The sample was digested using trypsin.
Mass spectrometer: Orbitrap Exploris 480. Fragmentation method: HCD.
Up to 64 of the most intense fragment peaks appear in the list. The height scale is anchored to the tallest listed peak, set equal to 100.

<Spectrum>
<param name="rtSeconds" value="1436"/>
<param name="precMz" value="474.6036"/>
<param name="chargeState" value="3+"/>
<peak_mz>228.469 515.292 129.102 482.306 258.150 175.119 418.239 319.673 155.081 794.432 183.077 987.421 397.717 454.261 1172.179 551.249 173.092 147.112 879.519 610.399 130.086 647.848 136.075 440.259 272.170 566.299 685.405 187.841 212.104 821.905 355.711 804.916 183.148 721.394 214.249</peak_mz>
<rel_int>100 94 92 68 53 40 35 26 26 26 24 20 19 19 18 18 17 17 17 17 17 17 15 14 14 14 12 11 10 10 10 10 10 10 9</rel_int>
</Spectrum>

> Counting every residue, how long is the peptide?
Length: 13 residues.

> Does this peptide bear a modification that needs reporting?
None to report.

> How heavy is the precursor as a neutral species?
(m/z − 1.00728) × 3 = 1420.789 Da.

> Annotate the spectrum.
y1: 175.119
y4: 418.239
y5: 515.292
y5(2+): 258.150
y7: 685.405
b5(2+): 319.673
b7: 794.432
b7(2+): 397.717
b8(2+): 454.261

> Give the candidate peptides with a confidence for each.
KTRHDVGLPGVSR (0.99)

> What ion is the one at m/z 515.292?
You are looking at y5 at m/z 515.292, which corresponds to the last 5 residues (PGVSR), charge 1+.